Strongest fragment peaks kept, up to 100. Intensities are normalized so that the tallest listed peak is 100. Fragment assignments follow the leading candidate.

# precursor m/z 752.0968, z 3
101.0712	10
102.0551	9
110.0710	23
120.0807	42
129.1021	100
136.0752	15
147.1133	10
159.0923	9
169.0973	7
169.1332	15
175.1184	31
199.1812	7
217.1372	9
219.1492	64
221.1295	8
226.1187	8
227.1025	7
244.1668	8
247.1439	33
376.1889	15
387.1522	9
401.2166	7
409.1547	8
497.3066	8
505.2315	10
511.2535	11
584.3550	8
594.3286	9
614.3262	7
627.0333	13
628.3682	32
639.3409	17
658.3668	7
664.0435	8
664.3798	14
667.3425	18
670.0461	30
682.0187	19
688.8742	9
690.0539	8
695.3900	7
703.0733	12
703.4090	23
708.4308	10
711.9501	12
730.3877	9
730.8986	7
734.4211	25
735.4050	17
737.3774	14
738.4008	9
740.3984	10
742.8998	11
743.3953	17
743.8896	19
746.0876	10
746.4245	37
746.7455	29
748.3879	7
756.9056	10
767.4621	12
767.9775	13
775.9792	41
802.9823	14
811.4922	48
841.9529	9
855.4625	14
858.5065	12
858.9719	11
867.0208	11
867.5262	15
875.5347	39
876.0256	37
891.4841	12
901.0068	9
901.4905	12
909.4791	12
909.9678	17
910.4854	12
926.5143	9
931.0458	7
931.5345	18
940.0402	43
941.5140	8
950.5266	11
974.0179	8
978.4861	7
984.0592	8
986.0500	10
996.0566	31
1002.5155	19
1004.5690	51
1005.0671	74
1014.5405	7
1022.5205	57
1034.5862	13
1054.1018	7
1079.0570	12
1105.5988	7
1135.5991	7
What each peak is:
101.0712	imm Q
102.0551	imm E
120.0807	imm F
175.1184	y1
219.1492	a2
226.1187	internal GAP
247.1439	b2
376.1889	b3
387.1522	internal EEQ
505.2315	b4
627.0333	y17(3+)
670.0461	y18(3+)
703.0733	y19(3+)
703.4090	y19(3+) isotope
711.9501	y12(2+)
746.0876	precursor-H2O(3+)
746.4245	precursor-NH3(3+)
767.4621	y14-NH3(2+)
775.9792	y14(2+)
802.9823	y15-NH3(2+)
811.4922	y15(2+)
867.0208	y16-NH3(2+)
867.5262	y16-NH3(2+) isotope
875.5347	y16(2+)
931.0458	y17-H2O(2+)
931.5345	y17-NH3(2+)
940.0402	y17(2+)
996.0566	y18-NH3(2+)
1004.5690	y18(2+)
1005.0671	y18(2+) isotope
1054.1018	y19(2+)
Peptide: FVEEQAGAPILLGRREVITR [high, 90%]
PTMs: none; Monoisotopic mass: 2253.2593 Da; Intensity explained: 45%; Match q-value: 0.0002; Source protein: Phosphate acetyltransferase (Amuc_1428, B2UKX7); Residues: 45-64; Stretches of unproven order: G7-A8, P9-T19

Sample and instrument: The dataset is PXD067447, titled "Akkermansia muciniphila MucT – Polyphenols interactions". In terms of species, the sample is from Akkermansia muciniphila ATCC BAA-835. Recorded for this sample: strain: MucT (ATCC BAA-835); material: cells; medium: basal medium; treatment: vehicle control; time: 21 h. For digestion, trypsin was used. Instrument = Orbitrap Exploris 480; fragmentation = HCD.